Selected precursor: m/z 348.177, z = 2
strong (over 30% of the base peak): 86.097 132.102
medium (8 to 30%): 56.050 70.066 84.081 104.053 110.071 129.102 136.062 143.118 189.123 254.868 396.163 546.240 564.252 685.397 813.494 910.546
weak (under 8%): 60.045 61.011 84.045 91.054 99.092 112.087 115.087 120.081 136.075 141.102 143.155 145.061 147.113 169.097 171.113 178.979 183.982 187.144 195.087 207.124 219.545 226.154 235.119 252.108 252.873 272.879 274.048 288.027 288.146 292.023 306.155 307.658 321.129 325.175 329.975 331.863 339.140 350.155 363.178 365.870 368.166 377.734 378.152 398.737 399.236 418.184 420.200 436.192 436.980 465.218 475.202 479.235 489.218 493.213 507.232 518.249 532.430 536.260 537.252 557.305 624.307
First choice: APHGGSGL (very strong)
Modified residues: none; Molecular formula: C29H46N10O10; Theoretical neutral mass: 694.3398 Da; Explained intensity: 53%; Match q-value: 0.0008; Protein match: Endoplasmic reticulum resident protein 29 (ERP29, P30040)
Identified fragments:
* 60.045 = Imm-S
* 70.066 = Imm-P
* 86.097 = Imm-L/I
* 110.071 = Imm-H
* 132.102 = y1
* 141.102 = a2
* 145.061 = int(GS)
* 169.097 = b2
* 171.113 = y2-H2O
* 189.123 = y2
* 195.087 = int(HG)
* 207.124 = int(PH-CO)
* 235.119 = int(PH)
* 252.108 = int(HGG)
* 288.146 = b3-H2O
* 306.155 = b3
* 339.140 = int(HGGS)
* 363.178 = b4
* 420.200 = b5
* 436.192 = int(PHGGS)
* 479.235 = a6
* 489.218 = b6-H2O
* 493.213 = int(PHGGSG)
* 507.232 = b6
* 536.260 = a7
* 546.240 = b7-H2O
* 564.252 = b7
* 624.307 = y7

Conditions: Sample species: Homo sapiens. Sample conditions: extract: MHC class I immunoprecipitated peptides. Prep note: protease digestion skipped. The mass spectrometer was orbitrap.